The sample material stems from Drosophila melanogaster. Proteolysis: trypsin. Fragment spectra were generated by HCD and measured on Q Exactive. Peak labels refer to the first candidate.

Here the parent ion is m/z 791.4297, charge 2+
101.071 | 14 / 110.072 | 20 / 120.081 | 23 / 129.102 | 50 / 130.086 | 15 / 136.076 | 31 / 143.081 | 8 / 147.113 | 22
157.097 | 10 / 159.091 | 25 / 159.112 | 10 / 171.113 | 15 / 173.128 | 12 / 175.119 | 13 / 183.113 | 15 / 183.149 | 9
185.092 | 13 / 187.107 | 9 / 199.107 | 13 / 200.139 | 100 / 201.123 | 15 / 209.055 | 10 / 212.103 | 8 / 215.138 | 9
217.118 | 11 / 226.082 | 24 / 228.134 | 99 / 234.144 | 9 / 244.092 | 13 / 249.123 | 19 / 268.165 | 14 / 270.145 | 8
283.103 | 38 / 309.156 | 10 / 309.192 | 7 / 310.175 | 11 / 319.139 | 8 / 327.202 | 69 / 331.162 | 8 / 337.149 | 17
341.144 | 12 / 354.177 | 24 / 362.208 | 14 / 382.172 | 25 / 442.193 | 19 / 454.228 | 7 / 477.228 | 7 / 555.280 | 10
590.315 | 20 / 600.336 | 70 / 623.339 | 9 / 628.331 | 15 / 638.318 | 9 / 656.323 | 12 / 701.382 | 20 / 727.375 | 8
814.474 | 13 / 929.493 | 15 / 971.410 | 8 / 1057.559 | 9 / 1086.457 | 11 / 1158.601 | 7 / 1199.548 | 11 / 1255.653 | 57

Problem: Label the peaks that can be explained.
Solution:
- 200.139: a2
- 228.134: b2
- 600.336: y5
- 327.202: b3
- 1255.653: y11
- 129.102: y1-H2O
- 147.113: y1
- 701.382: y6
- 442.193: int PTQD
- 130.086: y1-NH3
- 171.113: int PT-CO
- 628.331: y11²⁺
- 929.493: y8
- 101.071: imm Q
- 199.107: int PT
- 244.092: int QD
- 814.474: y7
- 656.323: int PTQDLT
- 341.144: int PEN
- 310.175: b3-NH3
- 555.280: int PTQDL
- 215.138: int LT
- 1057.559: y9
- 309.192: b3-H2O
- 1158.601: y10
- 454.228: int PENI

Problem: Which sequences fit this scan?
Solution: NLVPTQDLTPENIK
ID confidence: very high

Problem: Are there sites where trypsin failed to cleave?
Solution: None were missed.